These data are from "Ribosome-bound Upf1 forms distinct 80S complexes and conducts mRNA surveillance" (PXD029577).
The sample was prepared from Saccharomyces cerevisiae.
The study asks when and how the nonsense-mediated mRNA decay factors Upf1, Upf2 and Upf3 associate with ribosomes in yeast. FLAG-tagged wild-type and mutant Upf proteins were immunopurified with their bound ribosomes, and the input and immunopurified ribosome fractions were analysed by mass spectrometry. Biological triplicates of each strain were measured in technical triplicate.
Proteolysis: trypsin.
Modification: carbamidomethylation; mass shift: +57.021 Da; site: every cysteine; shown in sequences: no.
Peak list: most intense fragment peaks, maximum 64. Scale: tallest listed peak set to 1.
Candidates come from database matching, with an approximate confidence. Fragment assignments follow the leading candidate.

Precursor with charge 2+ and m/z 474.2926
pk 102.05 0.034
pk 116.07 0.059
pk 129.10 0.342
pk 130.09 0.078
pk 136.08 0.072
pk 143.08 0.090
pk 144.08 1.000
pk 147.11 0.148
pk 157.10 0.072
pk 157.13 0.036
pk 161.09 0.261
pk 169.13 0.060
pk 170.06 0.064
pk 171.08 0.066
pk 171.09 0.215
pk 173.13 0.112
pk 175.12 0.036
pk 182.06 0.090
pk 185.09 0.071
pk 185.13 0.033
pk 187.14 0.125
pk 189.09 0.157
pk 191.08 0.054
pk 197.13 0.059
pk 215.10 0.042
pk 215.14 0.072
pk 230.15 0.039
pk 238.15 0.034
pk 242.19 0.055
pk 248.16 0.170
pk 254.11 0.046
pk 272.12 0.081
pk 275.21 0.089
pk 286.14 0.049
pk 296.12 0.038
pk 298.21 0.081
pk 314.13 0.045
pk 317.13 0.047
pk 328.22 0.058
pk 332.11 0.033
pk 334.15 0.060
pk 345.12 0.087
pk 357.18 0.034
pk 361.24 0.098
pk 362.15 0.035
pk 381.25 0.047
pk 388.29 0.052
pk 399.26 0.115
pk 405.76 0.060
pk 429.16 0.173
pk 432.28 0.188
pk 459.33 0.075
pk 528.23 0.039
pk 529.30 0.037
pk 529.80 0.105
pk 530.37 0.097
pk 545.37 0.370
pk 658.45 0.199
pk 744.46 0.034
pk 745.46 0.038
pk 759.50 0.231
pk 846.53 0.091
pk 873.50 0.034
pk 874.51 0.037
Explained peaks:
y1: 147.11
y2: 248.16
y3: 361.24
y4: 432.28
y5: 545.37
y6: 658.45
y7: 759.50
y8: 846.53
b2: 189.09
y1-18: 129.10
y1-17: 130.09
y2-18: 230.15
b2-18: 171.08
b3-18: 272.12
a2: 161.09
int ILA: 298.21
int TIL: 328.22
int TILA: 399.26
Top candidate: TSTILALTK
P(correct): 0.99
Modified residues: none
Calculated mass: 946.5699 Da
Cleavages seen: 8 of 8
Protein match: Replication factor C subunit 2 (RFC2, P40348)
Residues: 72-80
Observed mass: 946.571 Da
Order taken from the database: none